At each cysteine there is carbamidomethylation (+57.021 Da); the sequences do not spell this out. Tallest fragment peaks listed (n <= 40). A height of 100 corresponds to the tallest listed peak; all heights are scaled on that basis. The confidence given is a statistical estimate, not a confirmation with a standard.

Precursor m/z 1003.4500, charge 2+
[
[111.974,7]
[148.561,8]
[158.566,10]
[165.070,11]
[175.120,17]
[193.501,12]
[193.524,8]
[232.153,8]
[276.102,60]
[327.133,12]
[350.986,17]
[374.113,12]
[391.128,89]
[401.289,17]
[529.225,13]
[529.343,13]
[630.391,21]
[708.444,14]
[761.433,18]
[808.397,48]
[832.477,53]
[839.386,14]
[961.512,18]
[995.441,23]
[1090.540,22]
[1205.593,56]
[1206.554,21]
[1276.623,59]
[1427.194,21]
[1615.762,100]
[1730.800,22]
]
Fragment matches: 175.120 -> y1 | 401.289 -> y3 | 529.343 -> y4 | 630.391 -> y5 | 761.433 -> y6 | 832.477 -> y7 | 961.512 -> y8 | 1090.540 -> y9 | 1205.593 -> y10 | 1276.623 -> y11 | 1615.762 -> y14 | 808.397 -> y14 2+ | 1730.800 -> y15 | 276.102 -> b2 | 391.128 -> b3
Peptide matches: {"M[+15.9949]QDPNQADEEAMTQIIR": "confident, 99%"}
Modified residues: oxidation on M1; Molecular formula: C80H132N24O32S2; Explained intensity: 74%; Bonds covered: 12 of 16; Protein: Nuclear transcription factor Y subunit alpha (NFYA, P23511); Species: Homo sapiens; Neutral mass: 2004.885 Da; Order not shown by the fragments: M1-Q2, P4-Q6

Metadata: The sample originates from Homo sapiens. The fragments were produced by HCD.